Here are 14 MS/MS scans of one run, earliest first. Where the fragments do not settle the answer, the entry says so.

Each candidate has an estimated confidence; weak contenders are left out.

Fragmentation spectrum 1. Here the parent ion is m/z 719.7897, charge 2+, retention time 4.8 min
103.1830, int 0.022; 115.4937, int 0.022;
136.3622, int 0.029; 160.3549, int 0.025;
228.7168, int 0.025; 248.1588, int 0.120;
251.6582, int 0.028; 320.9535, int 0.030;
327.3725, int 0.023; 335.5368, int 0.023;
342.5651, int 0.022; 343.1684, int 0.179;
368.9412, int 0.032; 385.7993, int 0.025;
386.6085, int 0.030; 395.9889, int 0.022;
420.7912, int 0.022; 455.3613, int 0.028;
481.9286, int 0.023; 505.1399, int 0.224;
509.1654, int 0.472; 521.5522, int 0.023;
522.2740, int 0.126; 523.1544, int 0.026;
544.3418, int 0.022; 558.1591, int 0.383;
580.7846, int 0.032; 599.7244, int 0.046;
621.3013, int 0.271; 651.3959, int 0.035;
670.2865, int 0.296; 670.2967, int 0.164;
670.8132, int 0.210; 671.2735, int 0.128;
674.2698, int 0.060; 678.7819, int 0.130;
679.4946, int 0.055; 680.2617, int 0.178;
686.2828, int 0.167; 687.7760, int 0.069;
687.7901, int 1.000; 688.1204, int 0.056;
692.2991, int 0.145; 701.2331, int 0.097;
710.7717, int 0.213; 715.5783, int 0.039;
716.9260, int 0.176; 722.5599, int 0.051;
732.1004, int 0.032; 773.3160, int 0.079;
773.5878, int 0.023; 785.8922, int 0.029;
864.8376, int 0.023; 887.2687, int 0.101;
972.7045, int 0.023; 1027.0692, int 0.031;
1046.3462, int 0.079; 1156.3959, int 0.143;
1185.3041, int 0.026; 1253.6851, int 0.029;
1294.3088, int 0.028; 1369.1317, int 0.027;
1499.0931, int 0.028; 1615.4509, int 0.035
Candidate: ARDY[+79.9663]DAM[+15.9949]GSQTK, probability 0.50; alternatively ARDYDAM[+15.9949]GS[+79.9663]QTK, probability 0.35
Marked peaks for the leading candidate:
687.7901  precursor-CH4SO++
710.7717  precursor-H2O++
343.1684  b3
248.1588  y2
701.2331  b5
1046.3462  b9-NH3

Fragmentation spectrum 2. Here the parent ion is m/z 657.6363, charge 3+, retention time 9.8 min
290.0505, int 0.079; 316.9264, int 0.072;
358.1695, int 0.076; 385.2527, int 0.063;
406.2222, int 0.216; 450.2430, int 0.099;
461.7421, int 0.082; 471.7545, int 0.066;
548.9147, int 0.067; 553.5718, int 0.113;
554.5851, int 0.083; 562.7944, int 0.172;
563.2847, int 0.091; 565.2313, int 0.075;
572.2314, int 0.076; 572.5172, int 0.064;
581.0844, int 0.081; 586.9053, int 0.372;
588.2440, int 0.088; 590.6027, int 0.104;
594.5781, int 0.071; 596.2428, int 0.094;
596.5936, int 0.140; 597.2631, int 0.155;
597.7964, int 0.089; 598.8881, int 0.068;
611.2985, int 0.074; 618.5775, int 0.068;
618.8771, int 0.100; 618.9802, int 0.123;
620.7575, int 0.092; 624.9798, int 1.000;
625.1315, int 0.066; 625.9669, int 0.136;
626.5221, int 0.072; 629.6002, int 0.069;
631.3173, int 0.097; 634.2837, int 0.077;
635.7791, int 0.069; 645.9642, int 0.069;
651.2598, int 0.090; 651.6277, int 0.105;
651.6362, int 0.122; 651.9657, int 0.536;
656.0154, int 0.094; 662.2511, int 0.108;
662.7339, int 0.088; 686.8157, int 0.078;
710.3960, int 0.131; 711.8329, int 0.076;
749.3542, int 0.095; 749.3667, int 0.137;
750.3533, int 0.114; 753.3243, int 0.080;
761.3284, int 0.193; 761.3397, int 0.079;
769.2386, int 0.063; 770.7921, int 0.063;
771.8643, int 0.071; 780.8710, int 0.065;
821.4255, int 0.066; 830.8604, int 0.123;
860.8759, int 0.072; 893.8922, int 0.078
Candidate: ALQHTES[+79.9663]PSETNKPHSK, probability 0.75; alternatively ALQHT[+79.9663]ESPSETNKPHSK, probability 0.10
Marked peaks for the leading candidate:
624.9798  precursor-H3PO4+++
651.9657  precursor-NH3+++
406.2222  y7++
761.3284  y13++
562.7944  y10++
710.3960  y6
651.6362  precursor-H2O+++
553.5718  y14+++
450.2430  b4
749.3542  b7-H3PO4
461.7421  y8-H2O++
893.8922  y15++
572.2314  b10-NH3++
860.8759  b15-NH3++
780.8710  y14-H3PO4++

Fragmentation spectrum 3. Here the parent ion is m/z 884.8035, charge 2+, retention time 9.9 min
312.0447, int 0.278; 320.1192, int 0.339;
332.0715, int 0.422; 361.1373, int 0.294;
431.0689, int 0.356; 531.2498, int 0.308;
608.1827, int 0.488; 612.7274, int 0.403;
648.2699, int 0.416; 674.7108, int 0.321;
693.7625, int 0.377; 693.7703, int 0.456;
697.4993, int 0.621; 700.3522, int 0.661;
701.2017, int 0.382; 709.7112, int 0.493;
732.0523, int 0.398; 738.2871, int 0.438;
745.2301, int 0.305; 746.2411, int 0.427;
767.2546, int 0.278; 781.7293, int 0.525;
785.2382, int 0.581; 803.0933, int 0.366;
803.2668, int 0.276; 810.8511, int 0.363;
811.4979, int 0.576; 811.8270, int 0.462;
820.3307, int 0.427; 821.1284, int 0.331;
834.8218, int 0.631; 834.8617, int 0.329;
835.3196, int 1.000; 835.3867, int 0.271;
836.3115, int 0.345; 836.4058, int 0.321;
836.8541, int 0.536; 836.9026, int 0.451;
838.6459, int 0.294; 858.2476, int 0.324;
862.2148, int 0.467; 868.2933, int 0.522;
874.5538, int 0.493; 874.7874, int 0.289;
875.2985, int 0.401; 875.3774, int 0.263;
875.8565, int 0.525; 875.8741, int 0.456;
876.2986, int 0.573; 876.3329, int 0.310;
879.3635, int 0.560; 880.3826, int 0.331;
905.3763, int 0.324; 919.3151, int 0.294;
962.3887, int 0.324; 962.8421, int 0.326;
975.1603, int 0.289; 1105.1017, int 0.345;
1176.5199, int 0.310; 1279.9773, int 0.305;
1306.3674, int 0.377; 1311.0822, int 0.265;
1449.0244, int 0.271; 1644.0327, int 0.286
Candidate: YGGSHY[+79.9663]SSSGY[+79.9663]SNSR, probability 0.40; alternatively YGGSHY[+79.9663]S[+79.9663]SSGYSNSR, probability 0.15; alternatively YGGS[+79.9663]HYSSSGY[+79.9663]SNSR, probability 0.05; alternatively YGGSHY[+79.9663]SS[+79.9663]SGYSNSR, probability 0.05
Marked peaks for the leading candidate:
876.2986  precursor-NH3++
746.2411  y12++
1306.3674  b11
745.2301  b6
919.3151  b8
803.2668  y14++

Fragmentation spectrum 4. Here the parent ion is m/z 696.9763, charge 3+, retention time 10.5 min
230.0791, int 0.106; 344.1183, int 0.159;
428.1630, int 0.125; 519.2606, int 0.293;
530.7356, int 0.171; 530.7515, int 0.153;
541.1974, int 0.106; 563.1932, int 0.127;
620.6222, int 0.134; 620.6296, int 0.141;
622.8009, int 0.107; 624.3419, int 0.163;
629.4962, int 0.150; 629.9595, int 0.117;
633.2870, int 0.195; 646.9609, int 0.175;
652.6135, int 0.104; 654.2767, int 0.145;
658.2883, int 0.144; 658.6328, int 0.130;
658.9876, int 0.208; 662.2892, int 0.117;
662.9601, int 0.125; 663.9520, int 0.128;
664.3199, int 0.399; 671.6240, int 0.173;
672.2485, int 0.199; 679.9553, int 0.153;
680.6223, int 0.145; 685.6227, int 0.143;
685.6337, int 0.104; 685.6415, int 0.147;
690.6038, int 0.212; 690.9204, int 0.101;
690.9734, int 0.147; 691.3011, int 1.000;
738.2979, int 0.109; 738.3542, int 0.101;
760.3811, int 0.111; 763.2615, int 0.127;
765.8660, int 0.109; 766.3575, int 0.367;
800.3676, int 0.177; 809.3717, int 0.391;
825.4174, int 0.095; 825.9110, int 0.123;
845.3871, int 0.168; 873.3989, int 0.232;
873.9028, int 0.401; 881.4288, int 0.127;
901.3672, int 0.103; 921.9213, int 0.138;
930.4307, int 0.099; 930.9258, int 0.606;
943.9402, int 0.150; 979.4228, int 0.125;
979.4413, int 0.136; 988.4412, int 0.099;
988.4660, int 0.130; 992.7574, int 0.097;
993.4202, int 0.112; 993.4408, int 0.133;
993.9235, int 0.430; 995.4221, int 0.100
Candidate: NDNGASGQTSESIKKS[+79.9663]EEK, probability 0.45; alternatively NDNGASGQTSES[+79.9663]IKKSEEK, probability 0.30; alternatively NDNGASGQTS[+79.9663]ESIKKSEEK, probability 0.15
Marked peaks for the leading candidate:
691.3011  precursor-NH3+++
873.9028  y16++ isotope
664.3199  precursor-H3PO4+++
809.3717  y14++
873.3989  y16++
800.3676  y14-H2O++
624.3419  y11-H3PO4++
344.1183  b3
690.9734  precursor-H2O+++
921.9213  y17-NH3++
620.6222  y17+++
881.4288  y17-H3PO4++
979.4228  y18-NH3++
760.3811  y14-H3PO4++
765.8660  y13++
622.8009  y10++
541.1974  b6-H2O
230.0791  b2
930.4307  y17++

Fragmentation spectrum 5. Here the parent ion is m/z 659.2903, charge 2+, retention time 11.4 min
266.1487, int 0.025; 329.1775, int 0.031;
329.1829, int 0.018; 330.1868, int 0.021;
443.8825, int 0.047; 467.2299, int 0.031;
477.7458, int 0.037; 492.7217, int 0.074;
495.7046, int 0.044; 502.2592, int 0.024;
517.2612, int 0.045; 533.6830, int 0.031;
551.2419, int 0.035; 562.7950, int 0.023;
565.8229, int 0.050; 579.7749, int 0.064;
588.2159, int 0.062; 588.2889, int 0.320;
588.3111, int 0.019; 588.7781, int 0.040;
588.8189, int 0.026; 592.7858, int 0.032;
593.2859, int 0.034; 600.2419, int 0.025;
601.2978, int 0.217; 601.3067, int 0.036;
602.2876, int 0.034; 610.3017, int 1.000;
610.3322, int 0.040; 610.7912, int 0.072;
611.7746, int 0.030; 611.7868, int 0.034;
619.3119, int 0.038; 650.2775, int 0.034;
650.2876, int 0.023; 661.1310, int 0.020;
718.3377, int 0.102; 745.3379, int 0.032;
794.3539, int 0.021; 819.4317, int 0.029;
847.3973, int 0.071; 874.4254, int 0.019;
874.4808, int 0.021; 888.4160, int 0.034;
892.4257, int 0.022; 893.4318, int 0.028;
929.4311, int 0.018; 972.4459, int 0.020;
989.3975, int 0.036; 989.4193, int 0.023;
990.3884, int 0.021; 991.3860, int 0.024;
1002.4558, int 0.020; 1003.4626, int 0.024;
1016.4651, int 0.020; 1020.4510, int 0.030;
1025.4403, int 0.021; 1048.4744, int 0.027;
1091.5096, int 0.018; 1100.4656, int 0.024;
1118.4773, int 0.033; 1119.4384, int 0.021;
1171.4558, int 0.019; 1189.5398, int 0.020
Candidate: KAEPYETS[+79.9663]QGK, probability 0.70; alternatively KAEPYET[+79.9663]SQGK, probability 0.30
Marked peaks for the leading candidate:
610.3017  precursor-H3PO4++
718.3377  b6
989.3975  y8
888.4160  b8-H3PO4
1020.4510  y9-H3PO4
600.2419  y5
502.2592  y5-H3PO4
650.2876  precursor-H2O++
794.3539  y7-H3PO4
1016.4651  b9-H3PO4
1171.4558  b10
1091.5096  y10-H3PO4
329.1829  b3

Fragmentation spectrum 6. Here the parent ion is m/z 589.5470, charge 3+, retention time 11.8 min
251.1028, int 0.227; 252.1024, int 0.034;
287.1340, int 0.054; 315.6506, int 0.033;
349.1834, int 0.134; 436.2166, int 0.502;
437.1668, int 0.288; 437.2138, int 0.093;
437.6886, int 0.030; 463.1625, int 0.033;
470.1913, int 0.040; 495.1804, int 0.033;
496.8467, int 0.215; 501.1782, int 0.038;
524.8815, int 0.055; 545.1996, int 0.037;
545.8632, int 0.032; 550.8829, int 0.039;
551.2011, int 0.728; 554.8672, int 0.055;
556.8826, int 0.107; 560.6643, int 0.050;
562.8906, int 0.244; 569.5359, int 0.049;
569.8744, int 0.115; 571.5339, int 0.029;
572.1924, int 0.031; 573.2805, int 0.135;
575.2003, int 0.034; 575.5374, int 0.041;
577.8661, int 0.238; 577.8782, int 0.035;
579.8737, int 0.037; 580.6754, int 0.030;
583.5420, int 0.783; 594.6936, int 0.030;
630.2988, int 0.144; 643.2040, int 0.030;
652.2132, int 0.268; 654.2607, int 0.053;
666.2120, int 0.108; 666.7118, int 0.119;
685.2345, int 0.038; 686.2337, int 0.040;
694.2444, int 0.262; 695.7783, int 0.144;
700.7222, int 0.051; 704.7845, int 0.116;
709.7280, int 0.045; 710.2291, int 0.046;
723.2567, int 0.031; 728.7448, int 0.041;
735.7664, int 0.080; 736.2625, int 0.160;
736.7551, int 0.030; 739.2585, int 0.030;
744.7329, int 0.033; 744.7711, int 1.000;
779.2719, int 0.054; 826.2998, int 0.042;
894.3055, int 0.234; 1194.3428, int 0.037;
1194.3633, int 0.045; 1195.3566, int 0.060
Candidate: DYTY[+79.9663]RDY[+79.9663]GHSSSR, probability 0.85; alternatively DY[+79.9663]TYRDY[+79.9663]GHSSSR, probability 0.05
Mods: phosphorylation on Y4 and phosphorylation on Y7; Elemental formula: C68H97N21O31P2
Marked peaks for the leading candidate:
744.7711  y11++
583.5420  precursor-H2O+++
551.2011  y12+++
436.2166  y4
437.1668  y7++
694.2444  y10++
894.3055  b6
251.1028  a2
496.8467  y11+++
736.2625  y11-NH3++
630.2988  y6
573.2805  y5
349.1834  y3
666.7118  b9++ isotope
666.2120  b9++
556.8826  precursor-H3PO4+++
735.7664  y11-H2O++
1195.3566  b8 isotope
779.2719  b5
700.7222  b10-H2O++
560.6643  b7-NH3++
710.2291  b10++ isotope
1194.3633  b8
709.7280  b10++
826.2998  y12++
685.2345  y10-H2O++
315.6506  y6++
744.7329  b11-NH3++
572.1924  RDY[+79.9663]G internal

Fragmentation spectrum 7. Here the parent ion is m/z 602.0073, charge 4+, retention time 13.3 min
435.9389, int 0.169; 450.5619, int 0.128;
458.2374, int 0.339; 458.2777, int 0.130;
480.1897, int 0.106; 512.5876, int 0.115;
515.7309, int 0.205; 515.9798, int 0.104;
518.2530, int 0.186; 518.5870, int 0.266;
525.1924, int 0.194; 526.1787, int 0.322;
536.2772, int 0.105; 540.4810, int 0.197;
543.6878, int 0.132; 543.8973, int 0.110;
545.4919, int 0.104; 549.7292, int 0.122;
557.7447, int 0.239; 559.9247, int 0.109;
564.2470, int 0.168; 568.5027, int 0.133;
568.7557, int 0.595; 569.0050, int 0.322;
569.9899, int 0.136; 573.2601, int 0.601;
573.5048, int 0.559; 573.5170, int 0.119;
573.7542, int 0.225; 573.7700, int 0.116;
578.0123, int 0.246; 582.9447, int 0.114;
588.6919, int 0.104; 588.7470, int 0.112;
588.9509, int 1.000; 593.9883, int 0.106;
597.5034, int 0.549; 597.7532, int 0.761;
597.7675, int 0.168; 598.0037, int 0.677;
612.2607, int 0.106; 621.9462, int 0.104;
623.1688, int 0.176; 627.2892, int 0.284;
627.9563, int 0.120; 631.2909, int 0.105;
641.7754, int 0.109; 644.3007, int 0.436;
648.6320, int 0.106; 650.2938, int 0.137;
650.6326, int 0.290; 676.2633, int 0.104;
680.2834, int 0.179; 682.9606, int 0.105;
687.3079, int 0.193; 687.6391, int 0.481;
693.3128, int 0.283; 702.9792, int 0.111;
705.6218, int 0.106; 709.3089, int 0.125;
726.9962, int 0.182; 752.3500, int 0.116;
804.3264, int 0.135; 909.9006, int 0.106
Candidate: QTES[+79.9663]DPDADRTTLNHADHSSK, probability 0.40; alternatively QT[+79.9663]ESDPDADRTTLNHADHSSK, probability 0.35; alternatively QTESDPDADRTT[+79.9663]LNHADHSSK, probability 0.10; alternatively QTESDPDADRT[+79.9663]TLNHADHSSK, probability 0.05
Marked peaks for the leading candidate:
588.9509  y16+++
597.7532  precursor-NH3++++
598.0037  precursor-NH3++++ isotope
573.2601  y5
597.5034  precursor-H2O++++
644.3007  y6
458.2374  y4
627.2892  y17+++
518.5870  y14+++ isotope
518.2530  y14+++
623.1688  b5-H2O
569.9899  y20++++
804.3264  b14-NH3++
682.9606  y18+++

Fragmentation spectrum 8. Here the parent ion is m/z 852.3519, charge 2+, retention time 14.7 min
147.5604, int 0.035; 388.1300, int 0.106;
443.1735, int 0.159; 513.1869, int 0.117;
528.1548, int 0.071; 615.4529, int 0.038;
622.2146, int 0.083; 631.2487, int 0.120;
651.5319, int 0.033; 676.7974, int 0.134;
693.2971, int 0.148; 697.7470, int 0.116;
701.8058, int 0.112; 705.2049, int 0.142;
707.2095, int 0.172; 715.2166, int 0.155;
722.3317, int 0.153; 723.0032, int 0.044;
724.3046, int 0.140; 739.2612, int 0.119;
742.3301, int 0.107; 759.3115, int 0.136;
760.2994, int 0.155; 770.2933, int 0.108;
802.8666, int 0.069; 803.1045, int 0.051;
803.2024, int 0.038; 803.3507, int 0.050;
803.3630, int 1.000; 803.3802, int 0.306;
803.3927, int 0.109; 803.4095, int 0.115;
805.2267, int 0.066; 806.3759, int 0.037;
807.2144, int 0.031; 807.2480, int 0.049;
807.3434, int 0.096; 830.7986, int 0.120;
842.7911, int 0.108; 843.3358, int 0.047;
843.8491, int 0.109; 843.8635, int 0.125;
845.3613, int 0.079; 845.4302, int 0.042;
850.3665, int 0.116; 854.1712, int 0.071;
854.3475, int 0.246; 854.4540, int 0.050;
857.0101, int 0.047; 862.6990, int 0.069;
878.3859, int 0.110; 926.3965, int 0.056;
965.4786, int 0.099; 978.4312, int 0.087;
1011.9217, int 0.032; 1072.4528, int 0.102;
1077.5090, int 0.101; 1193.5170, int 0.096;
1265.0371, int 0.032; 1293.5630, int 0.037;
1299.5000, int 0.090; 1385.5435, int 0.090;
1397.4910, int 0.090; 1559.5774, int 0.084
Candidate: S[+79.9663]VSGTDVQEEC[+57.0215]REK, probability 0.65; alternatively SVS[+79.9663]GTDVQEEC[+57.0215]REK, probability 0.20; alternatively SVSGT[+79.9663]DVQEEC[+57.0215]REK, probability 0.05
Marked peaks for the leading candidate:
803.3630  precursor-H3PO4++
850.3665  y6
843.8491  precursor-NH3++
770.2933  b13-H2O++
1077.5090  y8
978.4312  y7
843.3358  precursor-H2O++
1293.5630  y10

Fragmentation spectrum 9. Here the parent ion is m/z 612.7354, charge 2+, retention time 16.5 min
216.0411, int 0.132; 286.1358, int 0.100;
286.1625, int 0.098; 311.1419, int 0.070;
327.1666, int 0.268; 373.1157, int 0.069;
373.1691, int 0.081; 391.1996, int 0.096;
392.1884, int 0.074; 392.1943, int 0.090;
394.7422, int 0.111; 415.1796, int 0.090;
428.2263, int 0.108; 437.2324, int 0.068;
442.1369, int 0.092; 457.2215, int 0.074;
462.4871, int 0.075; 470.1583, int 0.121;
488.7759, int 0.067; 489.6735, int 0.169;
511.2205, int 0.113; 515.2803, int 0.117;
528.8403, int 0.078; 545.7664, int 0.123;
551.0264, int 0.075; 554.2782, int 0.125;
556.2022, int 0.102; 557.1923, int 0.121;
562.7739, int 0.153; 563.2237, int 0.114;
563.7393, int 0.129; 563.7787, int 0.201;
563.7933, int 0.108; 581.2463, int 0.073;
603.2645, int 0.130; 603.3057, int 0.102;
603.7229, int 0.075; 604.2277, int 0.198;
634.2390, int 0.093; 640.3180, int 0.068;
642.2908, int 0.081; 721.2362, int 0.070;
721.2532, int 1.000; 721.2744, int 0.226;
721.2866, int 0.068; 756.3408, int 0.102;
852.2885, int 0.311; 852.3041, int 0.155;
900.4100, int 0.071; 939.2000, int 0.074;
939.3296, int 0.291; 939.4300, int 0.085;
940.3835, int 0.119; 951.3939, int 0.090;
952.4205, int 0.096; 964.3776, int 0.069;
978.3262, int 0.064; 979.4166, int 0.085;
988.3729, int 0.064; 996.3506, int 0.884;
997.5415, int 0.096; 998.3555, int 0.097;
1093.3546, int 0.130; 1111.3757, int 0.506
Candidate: LDGSMSY[+79.9663]SER, probability 0.99
Mods: phosphorylation on Y7; Elemental formula: C46H74N13O22PS
Marked peaks:
721.2532  y5
996.3506  y8
1111.3757  y9
852.2885  y6
939.3296  y7
604.2277  precursor-NH3++
489.6735  y8-H2O++
216.0411  imm. Y(ph)
1093.3546  y9-H2O
563.7393  precursor-H3PO4++
470.1583  y7++
556.2022  y9++
286.1358  b3
391.1996  y3
373.1691  b4
603.7229  precursor-H2O++
978.3262  y8-H2O

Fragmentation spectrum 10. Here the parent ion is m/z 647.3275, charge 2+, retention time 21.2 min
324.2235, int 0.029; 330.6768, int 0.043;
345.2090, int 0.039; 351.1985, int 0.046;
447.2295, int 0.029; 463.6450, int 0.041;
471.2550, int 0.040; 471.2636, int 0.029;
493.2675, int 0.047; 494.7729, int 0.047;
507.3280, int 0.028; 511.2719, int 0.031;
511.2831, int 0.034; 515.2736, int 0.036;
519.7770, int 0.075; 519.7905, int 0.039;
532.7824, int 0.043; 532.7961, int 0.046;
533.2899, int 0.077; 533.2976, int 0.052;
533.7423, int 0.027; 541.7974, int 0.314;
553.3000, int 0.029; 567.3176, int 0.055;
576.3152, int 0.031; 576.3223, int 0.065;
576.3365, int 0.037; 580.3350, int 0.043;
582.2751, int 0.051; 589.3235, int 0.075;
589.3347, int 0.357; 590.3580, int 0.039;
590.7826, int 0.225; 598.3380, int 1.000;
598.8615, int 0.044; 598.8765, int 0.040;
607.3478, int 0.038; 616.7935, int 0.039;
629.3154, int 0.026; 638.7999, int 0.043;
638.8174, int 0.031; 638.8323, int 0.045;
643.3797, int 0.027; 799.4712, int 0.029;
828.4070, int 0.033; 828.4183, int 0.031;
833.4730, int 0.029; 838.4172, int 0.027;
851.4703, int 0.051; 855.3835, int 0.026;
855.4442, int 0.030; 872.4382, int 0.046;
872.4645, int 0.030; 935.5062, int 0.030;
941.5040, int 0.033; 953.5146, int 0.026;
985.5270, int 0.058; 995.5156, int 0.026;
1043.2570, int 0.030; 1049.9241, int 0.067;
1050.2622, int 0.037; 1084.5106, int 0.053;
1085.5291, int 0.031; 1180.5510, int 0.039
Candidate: LPLDNKTS[+79.9663]TPK, probability 0.65; alternatively LPLDNKT[+79.9663]STPK, probability 0.30
Marked peaks for the leading candidate:
598.3380  precursor-H3PO4++
541.7974  y10-H3PO4++
590.7826  y10++
985.5270  y9-H3PO4
851.4703  b8-H3PO4
582.2751  y10-NH3++
493.2675  y9-H3PO4++
872.4382  y8-H3PO4
471.2550  LDNK internal
345.2090  y3
1180.5510  y10
515.2736  y5-H3PO4
638.8174  precursor-NH3++
324.2235  b3
553.3000  b5
643.3797  y6-H3PO4
533.7423  y9-NH3++
855.3835  y7

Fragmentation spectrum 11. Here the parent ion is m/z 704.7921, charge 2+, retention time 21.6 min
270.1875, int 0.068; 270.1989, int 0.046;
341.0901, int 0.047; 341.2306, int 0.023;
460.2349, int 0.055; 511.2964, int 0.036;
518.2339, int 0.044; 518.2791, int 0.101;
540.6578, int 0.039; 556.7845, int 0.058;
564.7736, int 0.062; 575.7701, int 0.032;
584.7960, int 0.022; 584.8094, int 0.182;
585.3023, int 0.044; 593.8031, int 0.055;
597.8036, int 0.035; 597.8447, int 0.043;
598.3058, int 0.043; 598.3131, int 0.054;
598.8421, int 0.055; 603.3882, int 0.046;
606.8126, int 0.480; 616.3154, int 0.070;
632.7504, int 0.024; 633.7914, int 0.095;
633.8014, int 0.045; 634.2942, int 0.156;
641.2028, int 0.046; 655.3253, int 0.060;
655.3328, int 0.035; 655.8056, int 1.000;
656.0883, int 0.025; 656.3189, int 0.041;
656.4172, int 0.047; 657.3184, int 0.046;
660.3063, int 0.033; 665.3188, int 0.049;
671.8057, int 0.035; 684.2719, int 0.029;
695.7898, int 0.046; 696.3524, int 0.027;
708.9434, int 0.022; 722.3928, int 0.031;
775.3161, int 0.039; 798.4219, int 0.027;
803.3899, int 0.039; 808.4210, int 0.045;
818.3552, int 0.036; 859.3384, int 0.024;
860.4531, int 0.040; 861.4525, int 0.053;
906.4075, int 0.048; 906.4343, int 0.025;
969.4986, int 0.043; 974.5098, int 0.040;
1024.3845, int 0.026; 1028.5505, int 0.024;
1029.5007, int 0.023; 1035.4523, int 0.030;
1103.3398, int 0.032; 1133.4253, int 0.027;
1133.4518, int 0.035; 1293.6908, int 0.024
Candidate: RLAS[+79.9663]TS[+79.9663]DIEEK, probability 0.75; alternatively RLAST[+79.9663]S[+79.9663]DIEEK, probability 0.20
Marked peaks for the leading candidate:
655.8056  precursor-H3PO4++
518.2791  y4
270.1875  b2
906.4075  b8-H3PO4
695.7898  precursor-H2O++
518.2339  b9-H3PO4++
803.3899  y7-H3PO4
511.2964  b5-H3PO4
1035.4523  b9-H3PO4
1133.4253  b9
341.2306  b3

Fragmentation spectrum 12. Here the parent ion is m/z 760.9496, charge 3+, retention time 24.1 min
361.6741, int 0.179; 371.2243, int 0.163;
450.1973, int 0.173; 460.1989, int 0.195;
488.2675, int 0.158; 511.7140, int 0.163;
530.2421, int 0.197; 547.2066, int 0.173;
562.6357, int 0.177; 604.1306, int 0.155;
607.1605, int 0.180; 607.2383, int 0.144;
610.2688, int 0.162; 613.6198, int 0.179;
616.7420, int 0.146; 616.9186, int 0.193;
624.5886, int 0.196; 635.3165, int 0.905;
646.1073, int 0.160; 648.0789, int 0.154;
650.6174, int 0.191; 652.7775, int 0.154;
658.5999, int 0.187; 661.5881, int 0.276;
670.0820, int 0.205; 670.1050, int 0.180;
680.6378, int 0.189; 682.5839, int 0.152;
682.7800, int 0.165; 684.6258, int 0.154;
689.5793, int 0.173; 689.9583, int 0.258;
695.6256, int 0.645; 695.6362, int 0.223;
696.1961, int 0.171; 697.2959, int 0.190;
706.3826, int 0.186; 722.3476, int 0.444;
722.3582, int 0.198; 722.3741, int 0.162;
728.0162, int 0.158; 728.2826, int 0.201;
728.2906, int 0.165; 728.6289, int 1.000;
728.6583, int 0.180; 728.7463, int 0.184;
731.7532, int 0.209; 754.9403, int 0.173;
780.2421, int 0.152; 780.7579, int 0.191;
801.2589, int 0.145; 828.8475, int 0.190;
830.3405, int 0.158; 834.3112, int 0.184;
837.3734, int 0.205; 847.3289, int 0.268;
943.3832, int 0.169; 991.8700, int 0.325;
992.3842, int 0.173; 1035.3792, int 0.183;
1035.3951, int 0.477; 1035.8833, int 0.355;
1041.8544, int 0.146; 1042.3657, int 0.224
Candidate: LSSSDRY[+79.9663]SDAS[+79.9663]DDSFSEPR, probability 0.25; alternatively LSSSDRY[+79.9663]S[+79.9663]DASDDSFSEPR, probability 0.20; alternatively LSSSDRYS[+79.9663]DAS[+79.9663]DDSFSEPR, probability 0.20
Marked peaks for the leading candidate:
635.3165  y5
1035.3951  y18-H3PO4++
722.3476  y6
991.8700  y17-H3PO4++
847.3289  y14-H3PO4++
837.3734  y7
361.6741  y6++
754.9403  precursor-H2O+++
728.2906  precursor-H3PO4+++
780.2421  b13++

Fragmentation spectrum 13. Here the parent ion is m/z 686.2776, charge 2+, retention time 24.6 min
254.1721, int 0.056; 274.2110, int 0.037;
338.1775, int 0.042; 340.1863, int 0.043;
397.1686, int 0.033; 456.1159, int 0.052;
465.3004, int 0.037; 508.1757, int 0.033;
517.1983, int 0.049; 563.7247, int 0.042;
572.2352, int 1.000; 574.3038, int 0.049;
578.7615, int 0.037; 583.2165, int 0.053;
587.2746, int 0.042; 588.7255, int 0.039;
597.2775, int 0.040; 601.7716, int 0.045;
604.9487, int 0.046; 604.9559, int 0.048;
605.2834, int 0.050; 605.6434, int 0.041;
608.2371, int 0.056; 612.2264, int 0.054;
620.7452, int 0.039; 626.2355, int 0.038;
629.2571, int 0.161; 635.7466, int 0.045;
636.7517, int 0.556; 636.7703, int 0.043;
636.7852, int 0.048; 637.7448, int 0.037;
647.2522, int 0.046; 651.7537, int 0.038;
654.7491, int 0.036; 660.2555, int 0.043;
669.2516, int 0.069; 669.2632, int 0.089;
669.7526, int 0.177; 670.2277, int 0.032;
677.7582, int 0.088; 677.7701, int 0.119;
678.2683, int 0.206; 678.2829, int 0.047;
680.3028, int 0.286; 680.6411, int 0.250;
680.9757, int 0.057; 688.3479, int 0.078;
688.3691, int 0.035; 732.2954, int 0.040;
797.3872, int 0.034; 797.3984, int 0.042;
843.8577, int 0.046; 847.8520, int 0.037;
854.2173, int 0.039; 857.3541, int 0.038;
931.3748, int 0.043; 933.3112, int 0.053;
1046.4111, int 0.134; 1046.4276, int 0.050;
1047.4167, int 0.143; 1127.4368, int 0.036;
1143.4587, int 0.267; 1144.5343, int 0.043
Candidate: NNPDY[+79.9663]NWNVR, probability 0.99
Mods: phosphorylation on Y5; Elemental formula: C56H79N18O21P
Marked peaks:
572.2352  y8++
1143.4587  y8
629.2571  y9++
1047.4167  y7 isotope
1046.4111  y7
677.7701  precursor-NH3++
688.3479  y5
456.1159  PDY[+79.9663] internal
574.3038  y4
931.3748  y6
563.7247  y8-NH3++
620.7452  y9-NH3++

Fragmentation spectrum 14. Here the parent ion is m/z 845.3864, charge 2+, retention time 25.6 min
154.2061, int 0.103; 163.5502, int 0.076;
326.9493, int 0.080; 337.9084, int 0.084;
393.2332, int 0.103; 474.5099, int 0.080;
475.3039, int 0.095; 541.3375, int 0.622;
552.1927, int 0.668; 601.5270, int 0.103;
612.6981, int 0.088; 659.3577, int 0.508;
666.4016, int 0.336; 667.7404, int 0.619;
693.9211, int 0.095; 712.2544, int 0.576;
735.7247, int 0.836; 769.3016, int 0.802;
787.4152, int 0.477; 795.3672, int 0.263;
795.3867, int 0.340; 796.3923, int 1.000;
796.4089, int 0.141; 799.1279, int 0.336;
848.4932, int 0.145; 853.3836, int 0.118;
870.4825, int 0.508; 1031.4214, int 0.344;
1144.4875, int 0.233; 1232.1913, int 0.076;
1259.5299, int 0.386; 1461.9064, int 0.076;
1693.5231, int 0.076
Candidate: KTSAVS[+79.9663]S[+79.9663]PLLDQQR, probability 0.35; alternatively KTS[+79.9663]AVS[+79.9663]SPLLDQQR, probability 0.05; alternatively KTS[+79.9663]AVSS[+79.9663]PLLDQQR, probability 0.05; alternatively KT[+79.9663]SAVS[+79.9663]SPLLDQQR, probability 0.05
Marked peaks for the leading candidate:
796.3923  precursor-H3PO4++
659.3577  y5
1259.5299  b11
1031.4214  b9
1144.4875  b10

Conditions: Organism(s): Homo sapiens. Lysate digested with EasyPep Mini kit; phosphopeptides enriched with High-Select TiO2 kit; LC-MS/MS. Recorded for this sample: strain: HEK293T; material: cell lysate; extract: TiO2 phosphopeptide enrichment. The protease here was trypsin.